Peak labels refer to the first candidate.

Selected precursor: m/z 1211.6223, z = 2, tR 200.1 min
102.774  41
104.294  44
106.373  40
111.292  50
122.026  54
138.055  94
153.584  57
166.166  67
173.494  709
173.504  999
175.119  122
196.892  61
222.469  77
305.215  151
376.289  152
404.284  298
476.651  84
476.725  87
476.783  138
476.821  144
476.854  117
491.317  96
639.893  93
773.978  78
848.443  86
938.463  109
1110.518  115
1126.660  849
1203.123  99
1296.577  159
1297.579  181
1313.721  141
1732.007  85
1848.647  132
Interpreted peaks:
175.119,y1 +R
1126.660,y11
404.284,b1 +(+304.21)-V
491.317,b2 +S
938.463,b6
1110.518,b8 +GD
1296.577,b10 +AD
376.289,a1
305.215,cleaved tag
1297.579,b10 iso1
Candidate: (+304.21)-VSC(+57.02)EASGDADPLQSLSAGVVR
P(correct): 90%
Calculated monoisotopic mass: 2421.2130 Da | Share of listed intensity explained: 38% | Measured neutral mass: 2421.230 Da

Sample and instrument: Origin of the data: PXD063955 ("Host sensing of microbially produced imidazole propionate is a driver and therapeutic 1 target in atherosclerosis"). The material is from Mus musculus. Digestion was done with trypsin. MS2 spectra: HCD, acquired on Orbitrap Fusion.